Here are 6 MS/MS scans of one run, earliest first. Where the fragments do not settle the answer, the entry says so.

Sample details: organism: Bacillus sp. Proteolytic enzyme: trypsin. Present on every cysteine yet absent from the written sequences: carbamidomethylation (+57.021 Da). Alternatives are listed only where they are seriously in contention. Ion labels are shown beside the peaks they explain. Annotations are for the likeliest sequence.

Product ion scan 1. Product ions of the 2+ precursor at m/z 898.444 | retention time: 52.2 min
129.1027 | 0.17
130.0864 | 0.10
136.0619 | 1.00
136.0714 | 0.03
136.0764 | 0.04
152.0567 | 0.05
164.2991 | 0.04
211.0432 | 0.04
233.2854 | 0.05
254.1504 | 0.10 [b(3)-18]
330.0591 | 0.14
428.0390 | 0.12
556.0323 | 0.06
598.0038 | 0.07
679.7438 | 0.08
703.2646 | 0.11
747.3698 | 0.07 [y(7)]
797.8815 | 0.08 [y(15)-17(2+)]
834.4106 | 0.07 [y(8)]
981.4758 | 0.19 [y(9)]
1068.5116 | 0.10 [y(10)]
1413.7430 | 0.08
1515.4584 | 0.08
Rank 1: IASIDDLSFSGTTQGQR
Confidence in the match: 0.90
Backbone bonds with an ion: 4 of 16 | Order not fixed by the main ion series: I1-L7, G11-R17

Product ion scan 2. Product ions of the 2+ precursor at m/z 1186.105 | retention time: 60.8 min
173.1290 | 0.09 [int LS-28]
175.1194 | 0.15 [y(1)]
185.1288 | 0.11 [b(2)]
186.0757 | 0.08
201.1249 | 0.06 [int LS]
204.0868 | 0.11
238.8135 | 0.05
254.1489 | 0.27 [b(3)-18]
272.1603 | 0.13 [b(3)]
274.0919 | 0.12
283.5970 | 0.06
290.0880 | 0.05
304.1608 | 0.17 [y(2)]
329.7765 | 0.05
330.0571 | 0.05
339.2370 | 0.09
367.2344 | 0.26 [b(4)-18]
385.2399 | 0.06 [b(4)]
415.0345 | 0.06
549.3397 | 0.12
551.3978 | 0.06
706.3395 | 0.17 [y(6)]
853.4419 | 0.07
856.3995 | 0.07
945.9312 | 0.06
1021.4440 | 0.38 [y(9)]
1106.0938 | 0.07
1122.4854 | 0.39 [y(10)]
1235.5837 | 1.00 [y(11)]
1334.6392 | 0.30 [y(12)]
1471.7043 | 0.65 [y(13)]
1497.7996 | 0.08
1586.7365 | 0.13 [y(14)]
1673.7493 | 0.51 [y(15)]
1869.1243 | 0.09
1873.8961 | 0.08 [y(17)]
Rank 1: ALSILTVSDHVLTGEETTAEER
Confidence in the match: 0.99
Backbone bonds with an ion: 14 of 21 | Order not fixed by the main ion series: A1-L2, T6-V7, G14-E16, T17-E20

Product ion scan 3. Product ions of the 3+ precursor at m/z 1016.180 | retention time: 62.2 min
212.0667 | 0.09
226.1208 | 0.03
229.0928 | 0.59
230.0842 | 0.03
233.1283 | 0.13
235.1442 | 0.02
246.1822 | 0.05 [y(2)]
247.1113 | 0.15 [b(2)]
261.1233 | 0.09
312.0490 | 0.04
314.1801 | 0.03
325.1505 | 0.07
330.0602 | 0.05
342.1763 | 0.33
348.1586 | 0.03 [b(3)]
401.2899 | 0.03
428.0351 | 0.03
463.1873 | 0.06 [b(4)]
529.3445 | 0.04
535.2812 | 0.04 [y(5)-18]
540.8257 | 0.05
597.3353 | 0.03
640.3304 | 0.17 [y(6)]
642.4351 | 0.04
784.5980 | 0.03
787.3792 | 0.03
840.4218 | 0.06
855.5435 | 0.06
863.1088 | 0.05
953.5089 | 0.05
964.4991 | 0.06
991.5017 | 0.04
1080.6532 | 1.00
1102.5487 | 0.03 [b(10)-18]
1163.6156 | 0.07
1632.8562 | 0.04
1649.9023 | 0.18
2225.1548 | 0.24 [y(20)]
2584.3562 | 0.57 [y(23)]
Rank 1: VM[+15.9949]TDPYVGKLTFFRVYSGTLDSGSYVK
Confidence in the match: 0.60

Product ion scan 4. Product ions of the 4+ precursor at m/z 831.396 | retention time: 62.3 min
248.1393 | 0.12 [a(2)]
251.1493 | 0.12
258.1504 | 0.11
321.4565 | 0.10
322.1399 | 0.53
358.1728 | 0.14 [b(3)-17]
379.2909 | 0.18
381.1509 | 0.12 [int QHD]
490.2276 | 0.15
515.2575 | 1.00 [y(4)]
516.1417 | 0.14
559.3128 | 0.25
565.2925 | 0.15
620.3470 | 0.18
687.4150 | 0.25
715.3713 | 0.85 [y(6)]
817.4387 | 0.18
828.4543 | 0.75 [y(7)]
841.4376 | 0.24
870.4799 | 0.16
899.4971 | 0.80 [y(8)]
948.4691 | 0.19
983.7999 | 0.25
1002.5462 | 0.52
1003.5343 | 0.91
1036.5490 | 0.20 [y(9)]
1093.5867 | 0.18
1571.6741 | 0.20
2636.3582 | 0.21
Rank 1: QFVELQHDYNSYFCIVDQHAITVPQDR
Confidence in the match: 0.60

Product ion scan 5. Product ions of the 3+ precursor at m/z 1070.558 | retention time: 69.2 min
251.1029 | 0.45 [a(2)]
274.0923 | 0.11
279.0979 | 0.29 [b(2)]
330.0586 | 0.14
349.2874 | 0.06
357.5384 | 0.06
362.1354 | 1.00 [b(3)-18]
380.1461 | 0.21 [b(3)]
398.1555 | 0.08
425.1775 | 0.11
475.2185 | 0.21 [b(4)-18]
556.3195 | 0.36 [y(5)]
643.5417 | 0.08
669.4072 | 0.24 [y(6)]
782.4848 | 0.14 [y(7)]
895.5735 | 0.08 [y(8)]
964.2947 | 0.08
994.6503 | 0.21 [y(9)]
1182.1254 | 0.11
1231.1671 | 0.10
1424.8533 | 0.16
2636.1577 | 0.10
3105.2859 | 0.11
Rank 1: DYTIWAVSGDSVQNHIDKADVLLLGPQVR
Confidence in the match: 0.90
Backbone bonds with an ion: 7 of 28 | Order not fixed by the main ion series: D1-Y2, I4-D20, G25-R29

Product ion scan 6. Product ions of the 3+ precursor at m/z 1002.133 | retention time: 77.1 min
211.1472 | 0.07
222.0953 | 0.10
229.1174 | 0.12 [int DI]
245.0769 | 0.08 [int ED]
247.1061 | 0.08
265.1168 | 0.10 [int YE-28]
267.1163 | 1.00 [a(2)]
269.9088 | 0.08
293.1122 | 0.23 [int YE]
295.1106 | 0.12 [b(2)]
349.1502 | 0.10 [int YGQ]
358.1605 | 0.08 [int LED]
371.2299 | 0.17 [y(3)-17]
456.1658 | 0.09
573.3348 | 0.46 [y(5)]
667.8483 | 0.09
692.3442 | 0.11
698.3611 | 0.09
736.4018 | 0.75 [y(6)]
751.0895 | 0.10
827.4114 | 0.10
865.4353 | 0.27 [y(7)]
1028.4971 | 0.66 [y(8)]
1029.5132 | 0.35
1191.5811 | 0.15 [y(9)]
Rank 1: MYETEGFKLEDILDEYYEYGQQIK
Confidence in the match: 0.90
Backbone bonds with an ion: 6 of 23 | Order not fixed by the main ion series: M1-Y2, E3-E15, G20-K24